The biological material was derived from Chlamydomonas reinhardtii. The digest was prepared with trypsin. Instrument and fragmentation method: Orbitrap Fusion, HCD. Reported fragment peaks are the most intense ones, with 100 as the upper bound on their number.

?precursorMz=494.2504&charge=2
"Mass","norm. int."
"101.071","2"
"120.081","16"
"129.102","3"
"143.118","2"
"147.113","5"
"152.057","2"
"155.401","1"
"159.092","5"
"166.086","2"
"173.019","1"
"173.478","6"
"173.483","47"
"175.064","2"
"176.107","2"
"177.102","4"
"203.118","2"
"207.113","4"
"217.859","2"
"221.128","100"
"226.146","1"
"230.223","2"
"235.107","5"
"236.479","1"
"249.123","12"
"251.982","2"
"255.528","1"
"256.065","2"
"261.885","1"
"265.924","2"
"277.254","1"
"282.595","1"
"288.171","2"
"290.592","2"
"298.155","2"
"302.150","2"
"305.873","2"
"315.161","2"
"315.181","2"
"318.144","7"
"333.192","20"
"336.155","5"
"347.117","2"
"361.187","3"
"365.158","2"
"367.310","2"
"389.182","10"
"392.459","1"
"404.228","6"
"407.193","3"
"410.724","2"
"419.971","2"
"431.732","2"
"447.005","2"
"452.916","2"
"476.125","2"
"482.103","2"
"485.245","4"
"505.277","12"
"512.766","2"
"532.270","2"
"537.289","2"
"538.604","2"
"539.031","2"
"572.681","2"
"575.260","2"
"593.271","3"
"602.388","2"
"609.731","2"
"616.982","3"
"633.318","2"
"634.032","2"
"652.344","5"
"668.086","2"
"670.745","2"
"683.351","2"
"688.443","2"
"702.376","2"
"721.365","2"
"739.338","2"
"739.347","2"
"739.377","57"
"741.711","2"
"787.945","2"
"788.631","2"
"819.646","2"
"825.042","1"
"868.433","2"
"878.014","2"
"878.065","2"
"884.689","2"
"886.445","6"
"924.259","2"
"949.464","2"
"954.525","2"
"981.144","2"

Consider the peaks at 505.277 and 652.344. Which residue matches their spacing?
The step is 147.067; phenylalanine (F) has residue mass 147.068 and matches it.

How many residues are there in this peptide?
A total of 8 residues.

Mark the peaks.
* 147.113 = y1
* 333.192 = y2
* 404.228 = y3
* 505.277 = y4
* 652.344 = y5
* 739.377 = y6
* 886.445 = y7
* 249.123 = b2
* 336.155 = b3
* 129.102 = y1-H2O
* 315.181 = y2-H2O
* 721.365 = y6-H2O
* 361.187 = y6-H2O++
* 868.433 = y7-H2O
* 318.144 = b3-H2O
* 221.128 = a2
* 485.245 = parent-H2O++
* 207.113 = internal-FS-CO
* 235.107 = internal-FS
* 407.193 = internal-SFTA
* 120.081 = imm. F
* 159.092 = imm. W

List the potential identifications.
1. TFSFTAWK (almost certain)